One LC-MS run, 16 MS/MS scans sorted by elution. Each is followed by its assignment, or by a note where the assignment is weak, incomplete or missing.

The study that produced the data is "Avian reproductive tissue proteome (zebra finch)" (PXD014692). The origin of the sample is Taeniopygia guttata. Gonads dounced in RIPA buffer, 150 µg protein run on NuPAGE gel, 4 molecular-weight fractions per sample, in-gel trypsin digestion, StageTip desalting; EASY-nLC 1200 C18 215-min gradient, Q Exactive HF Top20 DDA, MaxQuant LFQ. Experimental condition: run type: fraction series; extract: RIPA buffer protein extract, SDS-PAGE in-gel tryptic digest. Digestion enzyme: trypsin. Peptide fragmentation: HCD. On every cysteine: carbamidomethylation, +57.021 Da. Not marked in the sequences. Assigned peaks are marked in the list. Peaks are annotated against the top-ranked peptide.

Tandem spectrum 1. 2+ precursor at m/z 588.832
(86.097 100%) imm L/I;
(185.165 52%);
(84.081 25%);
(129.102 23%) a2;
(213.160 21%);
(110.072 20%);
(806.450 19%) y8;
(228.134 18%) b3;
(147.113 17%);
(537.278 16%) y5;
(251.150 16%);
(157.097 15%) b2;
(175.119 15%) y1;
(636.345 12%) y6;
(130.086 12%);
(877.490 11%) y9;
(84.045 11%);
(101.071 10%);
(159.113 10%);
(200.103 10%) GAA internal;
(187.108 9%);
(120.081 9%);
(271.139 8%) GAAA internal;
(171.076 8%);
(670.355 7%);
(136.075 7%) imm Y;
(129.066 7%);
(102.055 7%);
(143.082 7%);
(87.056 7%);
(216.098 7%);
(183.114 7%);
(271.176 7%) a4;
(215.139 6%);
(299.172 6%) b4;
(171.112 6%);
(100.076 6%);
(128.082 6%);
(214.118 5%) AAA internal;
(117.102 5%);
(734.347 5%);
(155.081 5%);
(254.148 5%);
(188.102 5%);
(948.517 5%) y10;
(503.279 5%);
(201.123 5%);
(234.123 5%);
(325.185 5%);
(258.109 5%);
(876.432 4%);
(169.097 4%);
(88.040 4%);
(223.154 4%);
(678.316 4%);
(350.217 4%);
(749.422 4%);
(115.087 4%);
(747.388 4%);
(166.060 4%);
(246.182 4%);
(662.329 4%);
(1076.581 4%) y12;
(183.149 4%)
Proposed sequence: VGAAAGLVGAAYR selected as M+1, almost certain
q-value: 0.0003; Precursor neutral mass: 1175.649 Da (M+1 peak)

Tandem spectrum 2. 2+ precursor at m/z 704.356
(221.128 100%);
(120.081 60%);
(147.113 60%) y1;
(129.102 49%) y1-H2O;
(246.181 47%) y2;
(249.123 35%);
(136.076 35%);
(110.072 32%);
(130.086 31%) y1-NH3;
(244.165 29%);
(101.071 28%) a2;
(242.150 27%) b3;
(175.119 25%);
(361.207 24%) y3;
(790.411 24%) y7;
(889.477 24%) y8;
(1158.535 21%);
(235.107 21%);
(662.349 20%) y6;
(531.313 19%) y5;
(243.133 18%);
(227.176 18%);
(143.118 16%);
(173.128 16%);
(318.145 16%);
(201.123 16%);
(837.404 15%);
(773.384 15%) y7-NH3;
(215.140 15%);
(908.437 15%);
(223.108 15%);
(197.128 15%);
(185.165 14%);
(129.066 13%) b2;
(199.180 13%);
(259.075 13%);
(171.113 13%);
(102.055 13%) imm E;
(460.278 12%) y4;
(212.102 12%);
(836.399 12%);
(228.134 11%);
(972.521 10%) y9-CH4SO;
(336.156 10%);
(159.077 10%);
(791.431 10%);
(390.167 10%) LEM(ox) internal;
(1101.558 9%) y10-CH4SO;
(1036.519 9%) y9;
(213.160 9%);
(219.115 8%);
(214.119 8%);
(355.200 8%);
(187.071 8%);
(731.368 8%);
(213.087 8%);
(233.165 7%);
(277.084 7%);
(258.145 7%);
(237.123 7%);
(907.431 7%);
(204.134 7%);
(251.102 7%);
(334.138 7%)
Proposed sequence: GALEM(ox)VQMAVDVK selected as M+1, almost certain
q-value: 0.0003; Source protein: Trafficking protein particle complex subunit (TRAPPC3, A0A674H4X0); Protein positions: 153-165; Precursor neutral mass: 1406.697 Da (M+1 peak)

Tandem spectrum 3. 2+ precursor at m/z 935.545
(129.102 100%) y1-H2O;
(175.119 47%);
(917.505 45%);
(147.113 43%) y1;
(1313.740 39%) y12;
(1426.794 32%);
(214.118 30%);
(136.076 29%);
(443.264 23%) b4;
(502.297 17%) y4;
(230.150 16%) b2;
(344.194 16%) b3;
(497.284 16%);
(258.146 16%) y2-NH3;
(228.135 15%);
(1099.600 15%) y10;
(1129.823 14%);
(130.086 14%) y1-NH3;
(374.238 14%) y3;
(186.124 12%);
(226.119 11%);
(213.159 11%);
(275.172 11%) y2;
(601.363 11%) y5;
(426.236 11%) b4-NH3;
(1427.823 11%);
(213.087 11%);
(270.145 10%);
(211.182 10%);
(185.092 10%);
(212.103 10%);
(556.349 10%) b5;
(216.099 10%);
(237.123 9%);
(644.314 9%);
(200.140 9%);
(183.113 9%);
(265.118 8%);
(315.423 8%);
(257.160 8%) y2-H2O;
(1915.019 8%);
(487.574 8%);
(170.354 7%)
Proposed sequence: TKNVITLDNGVLVQVQK selected as M+1, almost certain
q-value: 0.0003; Source protein: Fatty acid binding protein 4 (LOC100223994, H0ZN48); Protein positions: 81-97; Precursor neutral mass: 1869.075 Da (M+1 peak)

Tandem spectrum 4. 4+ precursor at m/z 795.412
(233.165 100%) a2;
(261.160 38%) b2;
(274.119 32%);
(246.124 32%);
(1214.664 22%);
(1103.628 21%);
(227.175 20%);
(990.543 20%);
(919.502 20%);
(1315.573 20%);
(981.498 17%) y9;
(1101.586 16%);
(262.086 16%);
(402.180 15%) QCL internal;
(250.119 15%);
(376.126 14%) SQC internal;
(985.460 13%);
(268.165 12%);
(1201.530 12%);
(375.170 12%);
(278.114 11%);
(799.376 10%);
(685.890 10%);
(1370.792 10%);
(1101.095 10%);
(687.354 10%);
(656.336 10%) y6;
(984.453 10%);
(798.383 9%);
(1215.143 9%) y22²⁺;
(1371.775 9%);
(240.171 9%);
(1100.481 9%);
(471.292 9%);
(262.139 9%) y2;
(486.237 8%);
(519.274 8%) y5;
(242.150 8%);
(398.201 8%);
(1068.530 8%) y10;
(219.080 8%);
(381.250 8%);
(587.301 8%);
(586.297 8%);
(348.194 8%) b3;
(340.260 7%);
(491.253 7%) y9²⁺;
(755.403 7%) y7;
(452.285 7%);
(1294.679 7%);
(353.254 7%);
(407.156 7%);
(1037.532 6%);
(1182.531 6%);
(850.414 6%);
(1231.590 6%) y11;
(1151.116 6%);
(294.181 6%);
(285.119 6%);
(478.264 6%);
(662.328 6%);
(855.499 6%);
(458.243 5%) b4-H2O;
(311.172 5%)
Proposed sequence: FLSQCLQ(deam)VTLATRLGKEYSPEVHSAVDK selected as M+1, about even or FLSQCLQVTLATRLGKEYSPEVHSAVDK selected as M+2, less likely or FLSQ(deam)CLQVTLATRLGKEYSPEVHSAVDK selected as M+1, less likely
Either deamidation, or the instrument picked a heavier isotope.
Source protein: Hemoglobin alpha, subunit D (HBAD, B5FXM1); Protein positions: 100-127; Precursor neutral mass: 3177.619 Da (M+1 peak)

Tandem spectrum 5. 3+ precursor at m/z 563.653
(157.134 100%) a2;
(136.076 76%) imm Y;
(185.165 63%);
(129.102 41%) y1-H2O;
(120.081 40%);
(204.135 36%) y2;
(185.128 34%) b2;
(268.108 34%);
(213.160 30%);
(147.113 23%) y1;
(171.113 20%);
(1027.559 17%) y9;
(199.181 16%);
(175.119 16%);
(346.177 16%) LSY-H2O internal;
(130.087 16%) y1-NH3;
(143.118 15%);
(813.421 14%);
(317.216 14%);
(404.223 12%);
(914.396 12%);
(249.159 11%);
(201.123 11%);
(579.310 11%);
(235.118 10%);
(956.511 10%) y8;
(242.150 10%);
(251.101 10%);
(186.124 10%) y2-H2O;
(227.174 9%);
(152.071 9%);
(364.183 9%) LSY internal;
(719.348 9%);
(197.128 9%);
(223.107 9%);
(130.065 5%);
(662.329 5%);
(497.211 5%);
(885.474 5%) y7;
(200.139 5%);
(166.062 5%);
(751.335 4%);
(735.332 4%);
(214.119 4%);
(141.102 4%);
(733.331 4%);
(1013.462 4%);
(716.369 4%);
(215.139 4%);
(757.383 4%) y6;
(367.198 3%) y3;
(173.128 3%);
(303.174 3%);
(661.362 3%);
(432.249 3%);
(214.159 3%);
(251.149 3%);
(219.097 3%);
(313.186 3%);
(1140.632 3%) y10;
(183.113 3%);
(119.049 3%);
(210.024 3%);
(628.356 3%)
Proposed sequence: AILSYIAAKYNLYGK selected as M+1, almost certain
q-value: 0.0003; Precursor neutral mass: 1687.937 Da (M+1 peak)

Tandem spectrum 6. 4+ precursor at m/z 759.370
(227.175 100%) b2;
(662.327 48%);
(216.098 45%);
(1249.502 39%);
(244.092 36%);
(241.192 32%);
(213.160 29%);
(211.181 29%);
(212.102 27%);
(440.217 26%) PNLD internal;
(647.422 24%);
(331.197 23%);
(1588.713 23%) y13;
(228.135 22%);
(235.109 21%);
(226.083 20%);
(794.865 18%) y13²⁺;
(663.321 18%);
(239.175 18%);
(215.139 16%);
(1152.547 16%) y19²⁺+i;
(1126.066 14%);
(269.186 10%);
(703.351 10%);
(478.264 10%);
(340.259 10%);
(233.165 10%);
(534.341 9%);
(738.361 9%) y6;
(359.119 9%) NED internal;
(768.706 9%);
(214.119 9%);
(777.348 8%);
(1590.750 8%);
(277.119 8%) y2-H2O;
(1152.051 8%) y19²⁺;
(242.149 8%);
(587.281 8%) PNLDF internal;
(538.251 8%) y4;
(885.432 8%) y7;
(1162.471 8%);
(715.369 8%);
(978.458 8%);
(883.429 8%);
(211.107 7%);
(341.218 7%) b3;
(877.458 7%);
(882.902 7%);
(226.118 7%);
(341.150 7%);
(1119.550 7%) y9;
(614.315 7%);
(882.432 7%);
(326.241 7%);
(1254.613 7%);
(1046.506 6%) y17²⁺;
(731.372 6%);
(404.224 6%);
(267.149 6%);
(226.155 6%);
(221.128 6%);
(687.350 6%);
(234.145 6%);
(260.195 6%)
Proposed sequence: ILNEDGSPNLDFKPEDQPHFSIKDEF selected as M+3, highly likely
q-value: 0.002; Source protein: Neudesin neurotrophic factor (NENF, A0A674HJH3); Protein positions: 152-177; Precursor neutral mass: 3033.451 Da (M+3 peak)

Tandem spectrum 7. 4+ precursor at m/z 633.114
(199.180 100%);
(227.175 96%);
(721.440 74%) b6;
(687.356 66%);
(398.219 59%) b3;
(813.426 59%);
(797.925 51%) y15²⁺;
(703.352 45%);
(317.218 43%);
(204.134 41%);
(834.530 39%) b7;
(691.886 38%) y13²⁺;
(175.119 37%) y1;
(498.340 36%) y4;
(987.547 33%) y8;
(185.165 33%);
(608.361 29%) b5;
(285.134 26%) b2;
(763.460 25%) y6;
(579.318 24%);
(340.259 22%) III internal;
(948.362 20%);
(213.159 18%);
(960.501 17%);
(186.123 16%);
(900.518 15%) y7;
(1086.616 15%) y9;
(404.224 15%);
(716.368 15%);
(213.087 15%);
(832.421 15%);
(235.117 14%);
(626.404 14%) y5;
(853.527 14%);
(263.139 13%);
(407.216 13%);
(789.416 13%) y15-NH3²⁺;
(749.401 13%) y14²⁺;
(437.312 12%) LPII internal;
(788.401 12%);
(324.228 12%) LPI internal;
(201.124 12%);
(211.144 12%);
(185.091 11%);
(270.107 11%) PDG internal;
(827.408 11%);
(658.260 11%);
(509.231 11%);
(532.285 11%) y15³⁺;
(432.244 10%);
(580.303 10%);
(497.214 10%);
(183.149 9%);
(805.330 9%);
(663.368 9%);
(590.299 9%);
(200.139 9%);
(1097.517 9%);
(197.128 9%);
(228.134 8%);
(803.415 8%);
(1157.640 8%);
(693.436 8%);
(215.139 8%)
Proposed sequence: FHLPIIIVPDGPAAVSHHQPLLR selected as M+2, almost certain
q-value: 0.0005; Source protein: Dolichyl-diphosphooligosaccharide--protein glycosyltransferase subunit 2 (RPN2, A0A674H1W1); Protein positions: 271-293; Precursor neutral mass: 2528.427 Da (M+2 peak)

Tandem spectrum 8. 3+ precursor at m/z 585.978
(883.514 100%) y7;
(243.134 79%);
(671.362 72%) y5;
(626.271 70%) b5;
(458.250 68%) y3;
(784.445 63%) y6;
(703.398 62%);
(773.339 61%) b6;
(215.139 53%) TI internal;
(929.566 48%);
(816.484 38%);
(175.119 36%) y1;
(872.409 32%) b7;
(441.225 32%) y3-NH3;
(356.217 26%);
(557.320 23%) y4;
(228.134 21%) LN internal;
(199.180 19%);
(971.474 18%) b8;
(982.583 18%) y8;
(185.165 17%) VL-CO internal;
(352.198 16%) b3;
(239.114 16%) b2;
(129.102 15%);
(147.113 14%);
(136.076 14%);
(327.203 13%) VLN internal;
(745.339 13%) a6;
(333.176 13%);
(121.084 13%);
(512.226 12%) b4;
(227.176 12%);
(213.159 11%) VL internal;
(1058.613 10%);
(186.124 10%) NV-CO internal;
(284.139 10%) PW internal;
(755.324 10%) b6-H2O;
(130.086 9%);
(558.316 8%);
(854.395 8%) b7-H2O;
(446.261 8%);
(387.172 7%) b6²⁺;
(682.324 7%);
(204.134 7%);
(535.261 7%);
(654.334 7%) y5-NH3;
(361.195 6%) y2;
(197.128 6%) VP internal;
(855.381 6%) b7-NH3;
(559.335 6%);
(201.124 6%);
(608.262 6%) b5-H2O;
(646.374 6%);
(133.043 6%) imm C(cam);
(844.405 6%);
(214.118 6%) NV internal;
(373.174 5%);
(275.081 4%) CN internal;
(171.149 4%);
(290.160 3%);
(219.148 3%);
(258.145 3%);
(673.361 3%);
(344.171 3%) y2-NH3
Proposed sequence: HTICNFVVLNVPWR selected as M+1, almost certain
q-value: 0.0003; Precursor neutral mass: 1754.912 Da (M+1 peak)

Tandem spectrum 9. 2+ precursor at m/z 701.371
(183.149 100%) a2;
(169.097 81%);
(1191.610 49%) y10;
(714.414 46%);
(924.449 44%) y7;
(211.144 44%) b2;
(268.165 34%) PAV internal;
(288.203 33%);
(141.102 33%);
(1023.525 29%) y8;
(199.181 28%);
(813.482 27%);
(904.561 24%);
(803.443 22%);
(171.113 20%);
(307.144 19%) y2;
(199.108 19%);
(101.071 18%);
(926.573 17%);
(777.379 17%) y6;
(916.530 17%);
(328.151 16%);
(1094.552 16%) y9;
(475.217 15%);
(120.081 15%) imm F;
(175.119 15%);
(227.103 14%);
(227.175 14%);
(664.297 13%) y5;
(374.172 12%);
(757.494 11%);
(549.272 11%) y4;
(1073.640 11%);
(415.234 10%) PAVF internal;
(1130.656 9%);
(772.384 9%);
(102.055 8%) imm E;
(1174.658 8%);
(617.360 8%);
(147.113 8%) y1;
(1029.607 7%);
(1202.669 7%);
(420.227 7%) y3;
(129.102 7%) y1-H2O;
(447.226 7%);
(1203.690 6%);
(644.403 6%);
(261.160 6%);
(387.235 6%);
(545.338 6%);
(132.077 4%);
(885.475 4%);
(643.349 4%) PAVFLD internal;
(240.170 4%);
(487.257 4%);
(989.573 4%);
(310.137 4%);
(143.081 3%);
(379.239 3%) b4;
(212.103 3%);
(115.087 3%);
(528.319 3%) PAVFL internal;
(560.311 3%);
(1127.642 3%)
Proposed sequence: PLPAVFLDEICK, almost certain
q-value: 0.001; Source protein: Albumin (LOC751979, A0A674HGM4); Protein positions: 92-103; Precursor neutral mass: 1400.727 Da

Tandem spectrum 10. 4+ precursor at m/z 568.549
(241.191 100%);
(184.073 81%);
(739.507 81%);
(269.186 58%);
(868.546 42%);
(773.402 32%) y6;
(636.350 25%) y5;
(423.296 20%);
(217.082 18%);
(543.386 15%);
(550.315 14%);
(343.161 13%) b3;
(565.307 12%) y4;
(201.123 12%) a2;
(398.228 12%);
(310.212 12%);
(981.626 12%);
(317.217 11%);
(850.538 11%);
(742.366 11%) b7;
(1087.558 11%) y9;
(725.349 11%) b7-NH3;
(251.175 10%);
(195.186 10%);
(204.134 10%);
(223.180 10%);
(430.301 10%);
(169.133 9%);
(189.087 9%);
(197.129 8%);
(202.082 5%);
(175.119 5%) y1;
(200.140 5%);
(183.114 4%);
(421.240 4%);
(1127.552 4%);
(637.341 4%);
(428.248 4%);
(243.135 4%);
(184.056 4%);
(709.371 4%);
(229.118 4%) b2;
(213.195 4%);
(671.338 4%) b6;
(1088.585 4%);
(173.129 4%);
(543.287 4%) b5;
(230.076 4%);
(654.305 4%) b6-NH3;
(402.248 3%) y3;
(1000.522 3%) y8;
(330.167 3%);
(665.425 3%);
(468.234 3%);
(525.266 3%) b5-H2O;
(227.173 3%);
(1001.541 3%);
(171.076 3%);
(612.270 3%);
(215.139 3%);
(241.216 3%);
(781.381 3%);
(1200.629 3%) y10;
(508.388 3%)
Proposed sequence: LDNLSQALSELSNLHAYNLR, almost certain
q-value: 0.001; Source protein: Hemoglobin alpha, subunit D (HBAD, A0A674HCY7); Protein positions: 73-92; Precursor neutral mass: 2270.167 Da; Cleavage: one end was not made by the enzyme

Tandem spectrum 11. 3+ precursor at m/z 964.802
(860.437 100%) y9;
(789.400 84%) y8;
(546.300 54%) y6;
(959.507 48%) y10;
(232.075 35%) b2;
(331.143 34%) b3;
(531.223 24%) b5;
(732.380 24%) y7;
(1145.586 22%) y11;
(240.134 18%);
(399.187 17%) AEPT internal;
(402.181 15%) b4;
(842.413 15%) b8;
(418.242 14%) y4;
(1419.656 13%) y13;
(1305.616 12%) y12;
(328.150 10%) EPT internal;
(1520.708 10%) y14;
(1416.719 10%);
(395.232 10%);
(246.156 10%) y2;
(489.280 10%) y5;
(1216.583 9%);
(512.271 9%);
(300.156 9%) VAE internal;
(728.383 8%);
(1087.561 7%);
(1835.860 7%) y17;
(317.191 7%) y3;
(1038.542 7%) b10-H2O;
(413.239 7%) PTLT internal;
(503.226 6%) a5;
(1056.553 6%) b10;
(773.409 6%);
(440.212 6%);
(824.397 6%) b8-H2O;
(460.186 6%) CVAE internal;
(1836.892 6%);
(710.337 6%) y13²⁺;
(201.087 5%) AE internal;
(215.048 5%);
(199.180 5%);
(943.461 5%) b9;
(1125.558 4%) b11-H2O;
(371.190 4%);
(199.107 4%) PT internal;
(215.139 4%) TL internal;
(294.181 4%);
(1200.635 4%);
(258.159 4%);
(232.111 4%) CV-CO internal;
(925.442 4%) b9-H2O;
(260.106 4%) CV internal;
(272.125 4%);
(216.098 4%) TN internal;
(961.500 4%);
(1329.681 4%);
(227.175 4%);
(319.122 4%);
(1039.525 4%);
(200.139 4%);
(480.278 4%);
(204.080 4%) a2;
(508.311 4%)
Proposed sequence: ACVAEPTLTISDLTNCWVAGWGATAAR selected as M+1, almost certain
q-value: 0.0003; Source protein: Acrosin (LOC105759945, H0ZWX1); Protein positions: 167-193; Precursor neutral mass: 2891.384 Da (M+1 peak)

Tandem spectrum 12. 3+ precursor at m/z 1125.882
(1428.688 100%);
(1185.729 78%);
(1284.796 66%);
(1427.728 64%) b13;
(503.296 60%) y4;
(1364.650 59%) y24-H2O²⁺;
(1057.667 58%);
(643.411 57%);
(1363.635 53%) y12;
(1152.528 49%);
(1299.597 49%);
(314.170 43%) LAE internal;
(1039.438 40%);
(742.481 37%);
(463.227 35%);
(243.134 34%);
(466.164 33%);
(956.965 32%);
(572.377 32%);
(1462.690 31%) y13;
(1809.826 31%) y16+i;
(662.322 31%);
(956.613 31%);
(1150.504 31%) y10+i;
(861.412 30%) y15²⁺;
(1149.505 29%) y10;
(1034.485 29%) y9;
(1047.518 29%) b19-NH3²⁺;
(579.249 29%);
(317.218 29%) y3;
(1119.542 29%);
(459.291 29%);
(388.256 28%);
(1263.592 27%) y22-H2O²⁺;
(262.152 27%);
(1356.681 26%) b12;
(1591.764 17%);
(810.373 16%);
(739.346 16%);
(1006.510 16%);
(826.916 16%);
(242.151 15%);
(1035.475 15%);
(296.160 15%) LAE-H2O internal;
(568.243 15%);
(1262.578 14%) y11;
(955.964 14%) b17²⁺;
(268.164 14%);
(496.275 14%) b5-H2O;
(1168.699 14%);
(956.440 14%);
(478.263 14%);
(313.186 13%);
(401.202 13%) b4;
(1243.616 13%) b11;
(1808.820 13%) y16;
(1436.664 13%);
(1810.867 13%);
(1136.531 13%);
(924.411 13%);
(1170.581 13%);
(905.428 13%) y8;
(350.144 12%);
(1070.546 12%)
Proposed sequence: SLAEILSDREEIAHSMQVTLDEATDDWGIK selected as M+3, highly likely
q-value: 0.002; Source protein: Stomatin (STOM, H0Z8M8); Protein positions: 155-184; Precursor neutral mass: 3374.624 Da (M+3 peak)

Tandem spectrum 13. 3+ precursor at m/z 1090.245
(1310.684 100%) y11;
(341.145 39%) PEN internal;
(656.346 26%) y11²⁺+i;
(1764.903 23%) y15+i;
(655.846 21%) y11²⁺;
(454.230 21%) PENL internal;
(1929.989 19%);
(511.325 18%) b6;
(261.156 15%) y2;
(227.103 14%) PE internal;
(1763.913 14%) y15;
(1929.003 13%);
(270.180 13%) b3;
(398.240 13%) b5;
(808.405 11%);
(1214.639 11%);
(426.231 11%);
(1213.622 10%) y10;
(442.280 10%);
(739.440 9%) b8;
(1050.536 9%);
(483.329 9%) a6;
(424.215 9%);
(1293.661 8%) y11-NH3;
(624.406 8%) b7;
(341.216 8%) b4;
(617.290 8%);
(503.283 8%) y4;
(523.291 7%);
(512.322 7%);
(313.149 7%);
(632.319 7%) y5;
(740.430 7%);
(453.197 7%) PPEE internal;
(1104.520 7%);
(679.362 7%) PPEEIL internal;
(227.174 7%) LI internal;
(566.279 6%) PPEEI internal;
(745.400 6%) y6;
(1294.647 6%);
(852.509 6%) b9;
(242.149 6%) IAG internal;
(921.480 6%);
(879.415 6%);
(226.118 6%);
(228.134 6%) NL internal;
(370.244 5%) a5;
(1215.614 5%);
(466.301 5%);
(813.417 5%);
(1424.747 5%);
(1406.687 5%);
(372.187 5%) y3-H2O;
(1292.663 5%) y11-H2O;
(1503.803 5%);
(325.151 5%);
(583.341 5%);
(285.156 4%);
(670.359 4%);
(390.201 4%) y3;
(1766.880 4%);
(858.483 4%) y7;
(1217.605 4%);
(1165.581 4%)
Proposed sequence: GVIAGLIDIGETSLYPENLPPEEILELENK selected as M+3, highly likely
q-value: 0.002; Precursor neutral mass: 3267.713 Da (M+3 peak)

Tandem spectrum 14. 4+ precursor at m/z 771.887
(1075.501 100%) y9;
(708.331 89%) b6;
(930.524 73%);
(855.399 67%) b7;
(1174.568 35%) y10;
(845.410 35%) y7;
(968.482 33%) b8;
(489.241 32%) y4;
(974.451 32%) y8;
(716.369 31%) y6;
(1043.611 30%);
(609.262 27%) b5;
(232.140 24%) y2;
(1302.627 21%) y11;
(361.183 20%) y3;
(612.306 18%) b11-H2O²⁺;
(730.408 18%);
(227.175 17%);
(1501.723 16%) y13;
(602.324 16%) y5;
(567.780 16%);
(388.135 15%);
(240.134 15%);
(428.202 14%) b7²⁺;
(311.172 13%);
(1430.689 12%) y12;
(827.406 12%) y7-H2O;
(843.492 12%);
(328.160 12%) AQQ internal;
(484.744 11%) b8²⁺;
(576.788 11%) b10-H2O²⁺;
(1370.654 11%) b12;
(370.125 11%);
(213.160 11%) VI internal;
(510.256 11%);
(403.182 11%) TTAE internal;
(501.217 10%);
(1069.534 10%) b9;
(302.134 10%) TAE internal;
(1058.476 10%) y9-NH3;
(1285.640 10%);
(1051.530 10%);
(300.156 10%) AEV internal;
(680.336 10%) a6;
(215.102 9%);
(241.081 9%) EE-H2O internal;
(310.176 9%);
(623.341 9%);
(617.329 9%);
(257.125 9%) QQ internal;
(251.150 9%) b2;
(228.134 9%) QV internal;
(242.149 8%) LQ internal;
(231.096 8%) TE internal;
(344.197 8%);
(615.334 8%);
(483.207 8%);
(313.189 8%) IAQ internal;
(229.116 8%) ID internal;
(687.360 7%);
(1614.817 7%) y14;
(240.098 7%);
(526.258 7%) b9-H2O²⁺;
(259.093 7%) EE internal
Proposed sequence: HIDENVFLTTAEVIAQQVTEENLQEGR selected as M+1, almost certain
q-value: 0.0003; Source protein: Malic enzyme (ME1, A0A674H0X7); Protein positions: 481-507; Precursor neutral mass: 3083.519 Da (M+1 peak)

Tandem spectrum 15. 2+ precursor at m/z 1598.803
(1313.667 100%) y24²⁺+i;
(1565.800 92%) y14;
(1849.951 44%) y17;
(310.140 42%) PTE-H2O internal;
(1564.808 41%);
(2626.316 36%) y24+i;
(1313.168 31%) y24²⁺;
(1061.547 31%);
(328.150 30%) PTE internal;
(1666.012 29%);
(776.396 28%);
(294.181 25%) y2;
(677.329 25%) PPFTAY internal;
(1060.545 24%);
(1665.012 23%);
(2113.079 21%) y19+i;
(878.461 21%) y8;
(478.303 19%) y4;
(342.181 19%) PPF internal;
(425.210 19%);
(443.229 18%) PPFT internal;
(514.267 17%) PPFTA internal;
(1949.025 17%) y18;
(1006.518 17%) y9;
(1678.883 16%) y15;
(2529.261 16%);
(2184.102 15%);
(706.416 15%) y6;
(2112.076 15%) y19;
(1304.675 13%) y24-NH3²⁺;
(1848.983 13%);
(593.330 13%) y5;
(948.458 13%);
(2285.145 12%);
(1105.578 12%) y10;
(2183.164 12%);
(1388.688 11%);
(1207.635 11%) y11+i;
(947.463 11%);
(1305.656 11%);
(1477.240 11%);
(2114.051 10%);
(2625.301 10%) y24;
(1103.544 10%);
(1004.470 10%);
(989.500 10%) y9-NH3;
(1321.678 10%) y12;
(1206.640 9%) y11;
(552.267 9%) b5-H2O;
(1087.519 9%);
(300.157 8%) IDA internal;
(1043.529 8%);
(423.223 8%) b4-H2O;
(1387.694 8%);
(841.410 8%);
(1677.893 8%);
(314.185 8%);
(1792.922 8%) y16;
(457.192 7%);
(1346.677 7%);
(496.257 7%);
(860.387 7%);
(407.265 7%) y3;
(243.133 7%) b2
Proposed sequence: ELPTEPPFTAYVGNLPFN(deam)TVQGDIDAIFK selected as M+2, more likely than not or ELPTEPPFTAYVGN(deam)LPFNTVQGDIDAIFK selected as M+2, less likely
Source protein: Eukaryotic translation initiation factor 4H (EIF4H, A0A674GW95); Protein positions: 33-61; Precursor neutral mass: 3195.591 Da (M+2 peak)

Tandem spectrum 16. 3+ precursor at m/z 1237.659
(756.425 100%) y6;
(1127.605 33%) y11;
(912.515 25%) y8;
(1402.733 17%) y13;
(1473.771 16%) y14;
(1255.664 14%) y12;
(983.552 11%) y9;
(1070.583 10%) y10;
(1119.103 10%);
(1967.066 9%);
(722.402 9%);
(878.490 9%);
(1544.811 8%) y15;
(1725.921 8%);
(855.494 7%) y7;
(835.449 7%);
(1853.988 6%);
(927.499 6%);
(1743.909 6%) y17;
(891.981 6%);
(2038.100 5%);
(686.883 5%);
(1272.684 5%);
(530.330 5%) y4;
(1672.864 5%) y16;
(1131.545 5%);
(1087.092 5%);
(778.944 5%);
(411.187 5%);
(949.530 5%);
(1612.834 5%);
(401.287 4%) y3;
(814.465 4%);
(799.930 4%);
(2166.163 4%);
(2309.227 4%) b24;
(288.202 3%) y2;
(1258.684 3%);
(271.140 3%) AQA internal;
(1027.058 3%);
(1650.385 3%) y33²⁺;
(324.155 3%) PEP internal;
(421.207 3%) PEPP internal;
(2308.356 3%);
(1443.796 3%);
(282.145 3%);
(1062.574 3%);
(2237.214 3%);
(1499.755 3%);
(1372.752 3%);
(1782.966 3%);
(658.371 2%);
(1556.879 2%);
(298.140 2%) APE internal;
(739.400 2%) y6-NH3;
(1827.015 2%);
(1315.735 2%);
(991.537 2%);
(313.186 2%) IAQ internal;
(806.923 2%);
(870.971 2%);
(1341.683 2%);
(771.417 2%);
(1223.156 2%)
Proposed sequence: (carb)-AAPEPPPEGSRPLSALLGAIAQAAFQGSAGVPEELLR, less likely
Precursor neutral mass: 3709.955 Da